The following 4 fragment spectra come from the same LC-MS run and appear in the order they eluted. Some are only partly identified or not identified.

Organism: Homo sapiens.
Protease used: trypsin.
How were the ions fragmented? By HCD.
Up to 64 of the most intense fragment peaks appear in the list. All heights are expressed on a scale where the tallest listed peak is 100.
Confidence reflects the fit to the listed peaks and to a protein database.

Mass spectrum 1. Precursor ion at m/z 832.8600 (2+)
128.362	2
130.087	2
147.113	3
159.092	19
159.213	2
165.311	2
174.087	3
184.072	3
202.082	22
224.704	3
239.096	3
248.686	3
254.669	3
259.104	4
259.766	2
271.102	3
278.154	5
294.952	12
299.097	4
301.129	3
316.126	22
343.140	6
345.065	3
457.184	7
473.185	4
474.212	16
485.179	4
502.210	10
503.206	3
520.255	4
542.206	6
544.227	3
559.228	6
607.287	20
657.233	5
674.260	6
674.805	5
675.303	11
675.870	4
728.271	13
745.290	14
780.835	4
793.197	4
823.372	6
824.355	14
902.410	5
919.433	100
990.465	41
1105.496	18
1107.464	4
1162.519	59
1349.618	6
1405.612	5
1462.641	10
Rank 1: NSGGWGDAPSQSNQMK picked at isotope +1
Confidence: probable
Elemental formula: C67H102N22O26S
Monoisotopic mass: 1662.7056 Da
Cleavages seen: 11 of 15
From protein: Trinucleotide repeat-containing gene 6B protein (TNRC6B, Q9UPQ9)
Assigned peaks: {"919.43": "y8", "1162.52": "y11", "990.47": "y9", "202.08": "b2", "316.13": "b4", "607.29": "y5", "159.09": "W immonium", "1105.50": "y10", "474.21": "a5", "745.29": "b8", "728.27": "b8-NH3", "675.30": "y12²⁺+i", "1462.64": "y14", "502.21": "b5", "559.23": "b6", "542.21": "b6-NH3", "674.26": "b7", "674.81": "y12²⁺", "902.41": "y8-NH3", "1405.61": "y13", "657.23": "b7-NH3", "278.15": "y2", "299.10": "b4-NH3", "485.18": "b5-NH3", "259.10": "b3", "520.26": "y4", "301.13": "internal-GGW", "174.09": "a2", "147.11": "y1", "184.07": "b2-H2O", "130.09": "y1-NH3"}

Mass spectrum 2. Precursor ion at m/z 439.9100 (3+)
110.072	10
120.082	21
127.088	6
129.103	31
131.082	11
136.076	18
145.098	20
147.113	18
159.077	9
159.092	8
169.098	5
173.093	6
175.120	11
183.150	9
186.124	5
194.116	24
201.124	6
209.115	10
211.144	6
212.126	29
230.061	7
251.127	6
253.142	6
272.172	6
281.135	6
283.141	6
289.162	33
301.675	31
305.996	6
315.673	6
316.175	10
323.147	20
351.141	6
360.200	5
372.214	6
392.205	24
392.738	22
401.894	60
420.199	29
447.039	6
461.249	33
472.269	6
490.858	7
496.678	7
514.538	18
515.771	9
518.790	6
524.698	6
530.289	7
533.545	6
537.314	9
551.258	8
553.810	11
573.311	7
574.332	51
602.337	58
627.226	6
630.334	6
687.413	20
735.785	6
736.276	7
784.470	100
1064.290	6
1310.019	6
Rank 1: LPANHPLLTGQR picked at isotope +1
Confidence: probable
Elemental formula: C58H97N19O16
Monoisotopic mass: 1315.7361 Da
Cleavages seen: 8 of 11
From protein: V-type proton ATPase catalytic subunit A (ATP6V1A, P38606)
Assigned peaks: {"784.47": "y7", "401.89": "y11³⁺", "602.34": "y11²⁺", "574.33": "y5", "461.25": "y4", "420.20": "internal-PANH", "392.74": "y7²⁺", "323.15": "internal-ANH", "687.41": "y6", "175.12": "y1", "553.81": "y10²⁺", "110.07": "H immonium", "316.18": "b6²⁺+i", "183.15": "a2", "211.14": "b2", "372.21": "b7²⁺", "283.14": "internal-PAN", "315.67": "b6²⁺", "630.33": "b6", "360.20": "y3"}

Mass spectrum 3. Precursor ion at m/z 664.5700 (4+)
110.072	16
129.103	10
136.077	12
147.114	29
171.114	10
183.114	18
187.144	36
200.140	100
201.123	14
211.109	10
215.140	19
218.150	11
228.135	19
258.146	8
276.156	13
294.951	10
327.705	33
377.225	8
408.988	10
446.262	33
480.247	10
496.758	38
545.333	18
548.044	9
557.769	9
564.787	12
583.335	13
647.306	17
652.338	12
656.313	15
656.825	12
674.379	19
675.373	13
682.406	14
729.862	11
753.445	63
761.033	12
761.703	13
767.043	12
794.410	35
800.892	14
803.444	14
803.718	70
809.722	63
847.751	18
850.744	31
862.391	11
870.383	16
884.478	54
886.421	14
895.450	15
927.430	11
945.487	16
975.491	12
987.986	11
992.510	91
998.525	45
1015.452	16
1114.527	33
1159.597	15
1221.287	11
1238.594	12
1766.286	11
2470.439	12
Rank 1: NLEEGHSSTVAAHYN[+0.9840]ELQEVGLEK
Confidence: possible
Lower-ranked matches: NLEEGHSSTVAAHYNELQ[+0.9840]EVGLEK [unlikely]; NLEEGHSSTVAAHYNELQEVGLEK picked at isotope +1 [unlikely]
From protein: mRNA cap guanine-N(7) methyltransferase (RNMT, O43148)
Assigned peaks for the first candidate: {"200.14": "a2", "446.26": "y4", "147.11": "y1", "228.14": "b2", "674.38": "y6", "545.33": "y5", "847.75": "y23³⁺", "110.07": "H immonium", "1159.60": "y10", "276.16": "y2", "767.04": "y21³⁺", "136.08": "Y immonium", "927.43": "b17²⁺", "129.10": "y1-H2O", "211.11": "b2-NH3", "258.15": "y2-H2O"}

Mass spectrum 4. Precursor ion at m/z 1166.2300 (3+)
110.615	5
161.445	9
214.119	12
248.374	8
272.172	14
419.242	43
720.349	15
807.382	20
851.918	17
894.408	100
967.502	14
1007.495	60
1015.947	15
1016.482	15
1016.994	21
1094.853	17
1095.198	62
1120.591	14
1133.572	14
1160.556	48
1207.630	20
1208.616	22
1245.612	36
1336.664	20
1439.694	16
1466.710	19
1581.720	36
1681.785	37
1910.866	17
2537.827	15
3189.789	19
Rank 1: VNPN[+0.9840]GHTYTFIDKVDLTDEESLLSSWDFPR
Confidence: probable
Elemental formula: C157H230N38O53
Monoisotopic mass: 3495.6470 Da
Error: +6.0 ppm
Cleavages seen: 14 of 29
From protein: Melanoma-associated antigen B2 (MAGEB2, O15479)
Assigned peaks: {"894.41": "y7", "1095.20": "y28³⁺", "1007.50": "y8", "1160.56": "precursor-NH3³⁺", "419.24": "y3", "1681.79": "y14", "1245.61": "b11", "1207.63": "y10", "1336.66": "y11", "807.38": "y6", "851.92": "b15²⁺", "1016.48": "b18²⁺", "720.35": "y5", "272.17": "y2", "1120.59": "y9", "214.12": "b2"}